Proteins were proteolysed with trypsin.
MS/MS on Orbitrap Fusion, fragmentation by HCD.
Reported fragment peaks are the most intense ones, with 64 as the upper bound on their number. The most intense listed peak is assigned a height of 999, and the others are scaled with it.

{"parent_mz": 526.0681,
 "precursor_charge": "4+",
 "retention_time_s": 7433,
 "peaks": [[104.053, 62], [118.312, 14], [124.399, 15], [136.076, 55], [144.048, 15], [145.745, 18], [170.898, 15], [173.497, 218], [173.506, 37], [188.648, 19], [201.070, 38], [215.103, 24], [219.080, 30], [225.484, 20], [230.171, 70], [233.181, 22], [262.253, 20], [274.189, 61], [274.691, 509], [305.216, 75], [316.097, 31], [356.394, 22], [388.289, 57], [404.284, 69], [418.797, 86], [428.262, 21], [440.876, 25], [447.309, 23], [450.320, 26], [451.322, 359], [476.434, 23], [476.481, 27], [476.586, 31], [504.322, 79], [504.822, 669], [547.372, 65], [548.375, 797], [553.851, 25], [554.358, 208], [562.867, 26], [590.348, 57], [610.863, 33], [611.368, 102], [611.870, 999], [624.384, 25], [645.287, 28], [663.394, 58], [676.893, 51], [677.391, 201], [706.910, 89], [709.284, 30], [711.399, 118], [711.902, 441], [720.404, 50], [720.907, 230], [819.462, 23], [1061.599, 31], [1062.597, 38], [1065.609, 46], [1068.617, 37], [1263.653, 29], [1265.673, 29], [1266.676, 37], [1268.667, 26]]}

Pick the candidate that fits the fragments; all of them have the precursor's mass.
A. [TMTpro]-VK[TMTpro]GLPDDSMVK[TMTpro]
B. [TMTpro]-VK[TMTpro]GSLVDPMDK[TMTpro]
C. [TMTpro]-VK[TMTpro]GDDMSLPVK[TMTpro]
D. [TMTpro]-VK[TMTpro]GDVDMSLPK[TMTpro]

The answer is D. Number of matched b and y ions: 5 for A, 6 for B, 6 for C and 12 for D.

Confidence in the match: 99%
Peak identities:
104.053 immonium M
201.070 int MS-H2O
215.103 int DV
219.080 int MS
274.691 y2(2+)
305.216 intact tag
404.284 b1
418.797 b2(2+)
447.309 b3(2+)
451.322 y1
504.822 b4(2+)
548.375 y2
554.358 b5(2+)
611.870 b6(2+)
677.391 b7(2+)
711.902 b8-H2O(2+)
720.907 b8(2+)
1265.673 y9
1266.676 y9 M+1